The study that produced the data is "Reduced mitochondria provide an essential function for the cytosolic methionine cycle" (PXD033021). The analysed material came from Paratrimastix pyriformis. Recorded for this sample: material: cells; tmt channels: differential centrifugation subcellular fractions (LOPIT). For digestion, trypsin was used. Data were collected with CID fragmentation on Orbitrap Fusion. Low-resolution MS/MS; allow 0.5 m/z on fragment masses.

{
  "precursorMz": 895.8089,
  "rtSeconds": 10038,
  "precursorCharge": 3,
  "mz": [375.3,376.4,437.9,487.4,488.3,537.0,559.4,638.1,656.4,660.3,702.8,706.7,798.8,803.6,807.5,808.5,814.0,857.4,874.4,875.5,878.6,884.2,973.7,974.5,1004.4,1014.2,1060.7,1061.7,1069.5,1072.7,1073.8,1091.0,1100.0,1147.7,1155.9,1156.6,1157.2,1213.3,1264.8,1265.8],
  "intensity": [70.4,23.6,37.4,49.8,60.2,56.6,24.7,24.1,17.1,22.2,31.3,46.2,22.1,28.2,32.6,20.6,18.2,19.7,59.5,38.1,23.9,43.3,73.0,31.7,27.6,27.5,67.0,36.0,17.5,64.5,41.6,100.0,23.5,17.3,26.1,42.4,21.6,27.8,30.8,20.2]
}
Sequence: (tmt)-TDPLFAVVNSFGFGGTN(deam)ATAILSR
Reliability: favoured
Lower-ranked matches: (tmt)-TDPLFAVVN(deam)SFGFGGTNATAILSR - outside chance
Same sequence; the site is what is uncertain.
From protein: Highly reducing polyketide synthase sdnO (PAPYR_8743, A0ABQ8UFG9)
Position in protein: 456-479
Organism: Paratrimastix pyriformis
Neutral mass: 2684.405 Da
What each peak is, assuming the first: y3 375.3, y3 13C 376.4, y4 488.3, y5 559.4, b4 656.4, y6 660.3, b5 803.6, y16++ 807.5, y17++ 857.4, b6 874.4, b6 13C 875.5, b7 973.7, b7 13C 974.5, y10 1004.4, b8 1072.7, b8 13C 1073.8, b20++ 1100.0